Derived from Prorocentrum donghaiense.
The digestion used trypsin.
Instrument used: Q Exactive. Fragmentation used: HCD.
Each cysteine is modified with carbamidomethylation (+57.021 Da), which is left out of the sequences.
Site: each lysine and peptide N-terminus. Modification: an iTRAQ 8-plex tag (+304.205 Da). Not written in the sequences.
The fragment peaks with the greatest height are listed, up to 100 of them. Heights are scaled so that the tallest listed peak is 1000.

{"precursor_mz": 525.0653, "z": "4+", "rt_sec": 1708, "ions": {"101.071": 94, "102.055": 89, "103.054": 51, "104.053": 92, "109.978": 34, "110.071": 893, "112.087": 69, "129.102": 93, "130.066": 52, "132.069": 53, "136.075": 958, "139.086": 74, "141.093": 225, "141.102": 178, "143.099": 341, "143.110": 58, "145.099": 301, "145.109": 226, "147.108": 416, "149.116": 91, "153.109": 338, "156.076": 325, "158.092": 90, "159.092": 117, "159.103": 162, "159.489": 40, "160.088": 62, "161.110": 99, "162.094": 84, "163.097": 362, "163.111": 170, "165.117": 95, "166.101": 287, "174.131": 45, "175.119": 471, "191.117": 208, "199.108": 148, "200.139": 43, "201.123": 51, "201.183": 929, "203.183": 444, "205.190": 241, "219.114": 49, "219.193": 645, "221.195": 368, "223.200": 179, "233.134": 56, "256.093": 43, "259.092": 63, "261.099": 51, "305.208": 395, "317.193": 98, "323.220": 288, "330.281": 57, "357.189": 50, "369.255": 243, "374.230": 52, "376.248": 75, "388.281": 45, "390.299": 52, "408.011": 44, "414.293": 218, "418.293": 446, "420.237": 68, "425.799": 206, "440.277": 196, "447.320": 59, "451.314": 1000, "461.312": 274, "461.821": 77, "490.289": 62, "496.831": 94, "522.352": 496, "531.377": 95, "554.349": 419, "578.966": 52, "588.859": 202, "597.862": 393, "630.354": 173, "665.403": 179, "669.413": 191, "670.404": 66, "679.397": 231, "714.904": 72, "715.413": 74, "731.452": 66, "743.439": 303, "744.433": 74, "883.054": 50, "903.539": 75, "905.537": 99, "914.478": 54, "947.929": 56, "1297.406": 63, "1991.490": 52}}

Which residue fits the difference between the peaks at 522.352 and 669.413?
Observed 147.061, residue mass 147.068, matched to phenylalanine (F).

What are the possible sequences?
KLAADSYAFAK
Confidence: 99%

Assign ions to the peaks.
136.075 imm. Y, 305.208 cleaved tag, 369.255 b1++, 425.799 b2++, 451.314 y1, 461.312 b3++, 496.831 b4++, 522.352 y2, 554.349 b5++, 588.859 b6-H2O++, 597.862 b6++, 669.413 y3, 670.404 b7-H2O++, 679.397 b7++, 714.904 b8++

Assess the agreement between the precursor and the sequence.
Expected m/z 525.0672; deviation -3.7 ppm.

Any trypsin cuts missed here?
Missed sites: 1, after K1.

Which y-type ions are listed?
y1, y2 and y3.

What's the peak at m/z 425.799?
m/z: 425.799 | Ion: b2++ | Description: the first 2 residues (KL), charge 2+